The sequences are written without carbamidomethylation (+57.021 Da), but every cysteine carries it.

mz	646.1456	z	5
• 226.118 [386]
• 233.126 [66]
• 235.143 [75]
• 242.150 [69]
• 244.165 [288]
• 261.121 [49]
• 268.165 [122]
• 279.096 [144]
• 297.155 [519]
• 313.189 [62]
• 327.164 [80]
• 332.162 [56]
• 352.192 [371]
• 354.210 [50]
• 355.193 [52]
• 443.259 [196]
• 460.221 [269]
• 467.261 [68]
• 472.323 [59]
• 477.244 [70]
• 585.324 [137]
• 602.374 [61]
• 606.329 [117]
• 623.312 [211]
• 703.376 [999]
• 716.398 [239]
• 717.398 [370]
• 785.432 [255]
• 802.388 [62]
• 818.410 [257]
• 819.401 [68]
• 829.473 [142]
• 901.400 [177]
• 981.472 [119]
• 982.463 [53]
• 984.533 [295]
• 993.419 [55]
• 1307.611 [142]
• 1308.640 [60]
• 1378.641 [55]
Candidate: DLKDLSIAQLATLAGIPQAPTQYDPYAQPK [0.90]
Mass error: -0.2 ppm; Matched intensity: 77%; Bonds covered: 12 of 29; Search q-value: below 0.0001; Organism: Streptococcus mutans; Neutral mass: 3225.692 Da
Fragment matches:
244.165	y2
443.259	y4
606.329	y5
703.376	y6
352.192	y6^2
818.410	y7
981.472	y8
1307.611	y11
1378.641	y12
802.388	y14^2
585.324	b5
785.432	b7
984.533	b9
355.193	y3-NH3
226.118	PQ internal
233.126	PY-CO internal
242.150	QL internal
261.121	PY internal
268.165	GIP internal
279.096	YD internal
297.155	PQA internal
327.164	PTQ internal
332.162	PYA internal
460.221	PYAQ internal
623.312	PQAPTQ internal

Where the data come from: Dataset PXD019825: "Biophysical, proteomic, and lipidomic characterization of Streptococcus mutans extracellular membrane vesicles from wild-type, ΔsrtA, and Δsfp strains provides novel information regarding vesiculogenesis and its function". Derived from Streptococcus mutans serotype C. Conditions of this sample: material: cytoplasmic membrane; medium: Terleckyj defined medium; genotype: srtA deletion. Protein digestion was performed with trypsin. Measured on Q Exactive HF.